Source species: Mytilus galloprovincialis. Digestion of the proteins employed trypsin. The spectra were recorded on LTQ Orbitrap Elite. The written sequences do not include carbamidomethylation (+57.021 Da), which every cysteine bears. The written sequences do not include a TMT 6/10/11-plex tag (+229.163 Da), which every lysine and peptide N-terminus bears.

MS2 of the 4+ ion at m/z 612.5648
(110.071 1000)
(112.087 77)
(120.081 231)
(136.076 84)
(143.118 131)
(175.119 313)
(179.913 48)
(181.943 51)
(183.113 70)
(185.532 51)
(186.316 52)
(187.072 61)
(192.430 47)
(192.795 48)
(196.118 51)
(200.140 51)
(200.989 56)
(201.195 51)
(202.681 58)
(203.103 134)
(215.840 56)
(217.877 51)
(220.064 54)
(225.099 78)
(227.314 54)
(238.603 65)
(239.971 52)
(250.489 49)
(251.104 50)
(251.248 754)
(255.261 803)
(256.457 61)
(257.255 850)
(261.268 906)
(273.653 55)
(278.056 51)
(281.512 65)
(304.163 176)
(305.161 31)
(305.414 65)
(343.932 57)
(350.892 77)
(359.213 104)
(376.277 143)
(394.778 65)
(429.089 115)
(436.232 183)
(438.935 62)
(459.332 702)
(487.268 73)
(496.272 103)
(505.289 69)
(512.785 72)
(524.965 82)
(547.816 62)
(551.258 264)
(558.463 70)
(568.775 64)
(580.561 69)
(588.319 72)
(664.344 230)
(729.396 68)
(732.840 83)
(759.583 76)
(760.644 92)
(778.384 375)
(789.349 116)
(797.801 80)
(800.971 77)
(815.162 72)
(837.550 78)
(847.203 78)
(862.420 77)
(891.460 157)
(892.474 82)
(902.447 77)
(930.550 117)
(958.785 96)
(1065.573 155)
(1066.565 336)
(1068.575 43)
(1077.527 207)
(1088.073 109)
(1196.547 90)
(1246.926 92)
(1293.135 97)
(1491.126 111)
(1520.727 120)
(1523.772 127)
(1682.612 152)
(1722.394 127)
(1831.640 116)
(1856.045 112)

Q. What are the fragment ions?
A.
110.071 imm H
778.384 y6
175.119 y1
551.258 y4
120.081 imm F
664.344 y5
1077.527 y9
436.232 y3
359.213 b1
496.272 b2
112.087 imm R-NH3
305.161 y2-NH3

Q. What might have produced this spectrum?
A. EHQLRPQDHGEINLDNFR
Estimated probability: 0.99

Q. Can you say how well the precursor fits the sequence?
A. Against the calculated m/z of 612.5649, the error is -0.1 ppm.

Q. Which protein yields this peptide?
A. Transporter (MGAL_10B032290, A0A8B6HIQ2), residues 639 to 656.

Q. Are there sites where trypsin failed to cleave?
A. It has none.